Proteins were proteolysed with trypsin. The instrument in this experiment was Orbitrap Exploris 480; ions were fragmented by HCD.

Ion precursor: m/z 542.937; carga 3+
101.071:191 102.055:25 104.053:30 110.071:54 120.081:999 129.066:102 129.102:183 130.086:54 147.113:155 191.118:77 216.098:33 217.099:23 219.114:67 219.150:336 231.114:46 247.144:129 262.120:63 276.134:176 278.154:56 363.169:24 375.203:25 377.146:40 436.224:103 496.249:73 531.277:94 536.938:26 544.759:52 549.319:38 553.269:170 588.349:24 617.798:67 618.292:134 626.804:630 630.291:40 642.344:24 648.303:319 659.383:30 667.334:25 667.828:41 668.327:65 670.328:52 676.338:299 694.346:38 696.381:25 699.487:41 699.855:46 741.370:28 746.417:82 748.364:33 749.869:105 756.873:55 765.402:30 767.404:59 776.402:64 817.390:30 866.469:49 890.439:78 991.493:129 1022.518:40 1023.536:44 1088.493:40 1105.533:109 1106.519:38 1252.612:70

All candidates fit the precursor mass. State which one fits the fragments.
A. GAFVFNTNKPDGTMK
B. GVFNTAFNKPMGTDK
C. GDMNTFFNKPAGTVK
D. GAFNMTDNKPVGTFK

A.

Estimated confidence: almost certain, 99%
Fragment annotation: immonium F = 120.081 | y(11)++ = 626.804 | int(FV-CO) = 219.150 | y(6) = 648.303 | y(12)++ = 676.338 | a(2) = 101.071 | y(1)-H2O = 129.102 | b(3) = 276.134 | y(10)++ = 553.269 | y(1) = 147.113 | y(9) = 991.493 | int(FV) = 247.144 | y(10) = 1105.533 | y(13)++ = 749.869 | y(4) = 436.224 | b(2) = 129.066 | y(8) = 890.439 | int(AF-CO) = 191.118 | y(9)++ = 496.249 | y(11) = 1252.612 | int(AF) = 219.114 | y(11)-H2O++ = 617.798 | y(12)-NH3++ isotope = 668.327 | y(7) = 776.402 | int(FN) = 262.120 | y(2) = 278.154 | y(1)-NH3 = 130.086 | y(10)-NH3++ = 544.759 | y(12)-NH3++ = 667.828 | y(10)-NH3 = 1088.493 | y(6)-H2O = 630.291 | int(NT) = 216.098 | immonium M = 104.053 | p-H2O+++ = 536.938 | y(12)-H2O++ = 667.334 | b(4) = 375.203 | int(FNT) = 363.169
Further peaks fit a co-eluting peptide: HLNLAFSVSATSRPK, charge 3, m/z 543.30; its peaks: b(5) = 549.319 | y(5) = 588.349 | y(6) = 659.383 | b(6) = 696.381 | y(7) = 746.417